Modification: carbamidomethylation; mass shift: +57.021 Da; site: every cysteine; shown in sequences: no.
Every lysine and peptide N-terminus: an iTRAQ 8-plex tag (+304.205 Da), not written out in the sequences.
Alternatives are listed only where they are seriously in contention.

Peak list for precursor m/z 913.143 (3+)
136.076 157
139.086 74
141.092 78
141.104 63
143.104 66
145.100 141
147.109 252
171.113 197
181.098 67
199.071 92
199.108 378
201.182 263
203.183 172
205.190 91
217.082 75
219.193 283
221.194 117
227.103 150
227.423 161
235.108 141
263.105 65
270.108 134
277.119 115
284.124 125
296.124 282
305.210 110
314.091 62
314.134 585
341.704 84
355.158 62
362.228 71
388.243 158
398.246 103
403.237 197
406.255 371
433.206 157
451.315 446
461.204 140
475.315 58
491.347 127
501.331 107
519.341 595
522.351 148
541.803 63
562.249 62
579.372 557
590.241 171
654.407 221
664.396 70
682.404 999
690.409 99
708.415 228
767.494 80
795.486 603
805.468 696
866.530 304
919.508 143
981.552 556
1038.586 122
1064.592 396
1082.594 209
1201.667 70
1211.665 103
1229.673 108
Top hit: TLYLADTFPTDFENPEGAK
Certainty: 0.99
Mods: only the fixed ones
Monoisotopic mass: 2736.4108 Da
Share of listed intensity explained: 76%
Cleavages seen: 14 of 18
Order taken from the database: P9-E13
Fragment matches:
ion	m/z
immonium Y	136.076
int(PT-CO)	171.113
int(PT-H2O)	181.098
int(DT-H2O)	199.071
int(PT)	199.108
int(DT)	217.082
int(PE)	227.103
int(FE)	277.119
int(PEG)	284.124
int(PTD-H2O)	296.124
whole tag	305.210
int(PTD)	314.134
int(PEGA)	355.158
y5²⁺	403.237
b1	406.255
y1	451.315
a2	491.347
b2-H2O	501.331
b2	519.341
y2	522.351
y3	579.372
int(PTDFE)	590.241
a3	654.407
b3-H2O	664.396
b3	682.404
y4-H2O	690.409
y4	708.415
a4	767.494
b4	795.486
y5	805.468
b5	866.530
y6	919.508
b6	981.552
b7-H2O	1064.592
b7	1082.594
a8	1201.667
b8-H2O	1211.665
b8	1229.673

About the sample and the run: Sample organism: Capra hircus. Experimental condition: strain: Anhui white goat; material: ovary; itraq mix: prepubertal and pubertal ovaries. Peptides were generated by digestion with trypsin. Instrument used: Q Exactive HF.